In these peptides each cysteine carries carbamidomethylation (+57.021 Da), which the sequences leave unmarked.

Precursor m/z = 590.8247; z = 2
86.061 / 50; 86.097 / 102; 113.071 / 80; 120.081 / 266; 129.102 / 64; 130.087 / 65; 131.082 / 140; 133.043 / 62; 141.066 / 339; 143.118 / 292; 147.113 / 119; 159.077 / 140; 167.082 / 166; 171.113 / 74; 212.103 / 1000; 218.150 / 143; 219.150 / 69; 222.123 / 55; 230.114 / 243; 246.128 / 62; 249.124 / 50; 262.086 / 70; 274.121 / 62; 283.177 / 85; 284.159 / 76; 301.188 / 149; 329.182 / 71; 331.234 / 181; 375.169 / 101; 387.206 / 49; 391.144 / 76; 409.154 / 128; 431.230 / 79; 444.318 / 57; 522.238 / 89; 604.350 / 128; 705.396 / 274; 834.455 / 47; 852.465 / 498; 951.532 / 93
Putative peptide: GTAVFTCILAK
Est. probability: 99%
Modifications: only the fixed ones; Share of listed intensity explained: 89%; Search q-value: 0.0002; Neutral mass: 1179.635 Da
What each peak is:
86.061 / 50 (?); 86.097 / 102 (L/I immonium); 113.071 / 80 (?); 120.081 / 266 (F immonium); 129.102 / 64 (y1-18); 130.087 / 65 (y1-17); 131.082 / 140 (a2); 133.043 / 62 (C(cam) immonium); 141.066 / 339 (b2-18); 143.118 / 292 (internal AV-28); 147.113 / 119 (y1); 159.077 / 140 (b2); 167.082 / 166 (?); 171.113 / 74 (internal AV); 212.103 / 1000 (b3-18); 218.150 / 143 (y2); 219.150 / 69 (?); 222.123 / 55 (?); 230.114 / 243 (b3); 246.128 / 62 (internal CI-28); 249.124 / 50 (internal FT); 262.086 / 70 (internal TC); 274.121 / 62 (internal CI); 283.177 / 85 (?); 284.159 / 76 (?); 301.188 / 149 (a4); 329.182 / 71 (b4); 331.234 / 181 (y3); 375.169 / 101 (internal TCI); 387.206 / 49 (internal CIL); 391.144 / 76 (internal FTC-18); 409.154 / 128 (internal FTC); 431.230 / 79 (?); 444.318 / 57 (y4); 522.238 / 89 (internal FTCI); 604.350 / 128 (y5); 705.396 / 274 (y6); 834.455 / 47 (y7-18); 852.465 / 498 (y7); 951.532 / 93 (y8)

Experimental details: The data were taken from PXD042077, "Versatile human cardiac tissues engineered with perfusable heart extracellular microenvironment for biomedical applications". Origin (species): Sus scrofa domesticus. Experimental condition: material: decellularized heart extracellular matrix hydrogel. Cleaved with trypsin. Fragmentation by HCD; spectra measured on Q Exactive HF.